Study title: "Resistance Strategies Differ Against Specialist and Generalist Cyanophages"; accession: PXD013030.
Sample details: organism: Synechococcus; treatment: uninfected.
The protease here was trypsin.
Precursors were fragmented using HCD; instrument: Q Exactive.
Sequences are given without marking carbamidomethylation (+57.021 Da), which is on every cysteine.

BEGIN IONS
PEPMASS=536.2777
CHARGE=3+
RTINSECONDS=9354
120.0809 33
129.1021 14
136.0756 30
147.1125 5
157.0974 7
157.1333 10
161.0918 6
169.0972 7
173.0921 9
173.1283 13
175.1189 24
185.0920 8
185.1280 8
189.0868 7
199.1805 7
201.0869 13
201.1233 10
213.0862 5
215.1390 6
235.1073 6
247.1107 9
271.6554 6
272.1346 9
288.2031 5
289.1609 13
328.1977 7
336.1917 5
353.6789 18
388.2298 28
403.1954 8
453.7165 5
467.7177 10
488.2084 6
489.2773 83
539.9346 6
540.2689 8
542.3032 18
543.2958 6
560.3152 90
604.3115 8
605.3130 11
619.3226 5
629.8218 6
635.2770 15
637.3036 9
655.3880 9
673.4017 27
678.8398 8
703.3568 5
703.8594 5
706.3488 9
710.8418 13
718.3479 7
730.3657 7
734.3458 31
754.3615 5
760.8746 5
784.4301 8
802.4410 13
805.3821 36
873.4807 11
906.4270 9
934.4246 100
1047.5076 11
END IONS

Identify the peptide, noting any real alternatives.
DTDRFVAELATVNR (prob. 0.99)

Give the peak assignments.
{"934.4246": "b8", "560.3152": "y5", "489.2773": "y4", "805.3821": "b7", "120.0809": "immonium F", "734.3458": "b6", "388.2298": "y3", "673.4017": "y6", "175.1189": "y1", "542.3032": "y5-H2O", "635.2770": "b5", "173.1283": "int(TV-CO)", "201.0869": "int(AE)", "289.1609": "y2", "802.4410": "y7", "1047.5076": "b9", "873.4807": "y8", "467.7177": "b8 2+", "157.1333": "int(LA-CO)", "201.1233": "int(TV)", "655.3880": "y6-H2O", "906.4270": "a8", "173.0921": "int(AT)", "272.1346": "y2-NH3", "706.3488": "a6", "784.4301": "y7-H2O", "403.1954": "b7 2+", "185.1280": "int(LA)", "189.0868": "a2", "328.1977": "y6-H2O 2+", "488.2084": "b4", "271.6554": "y5-H2O 2+"}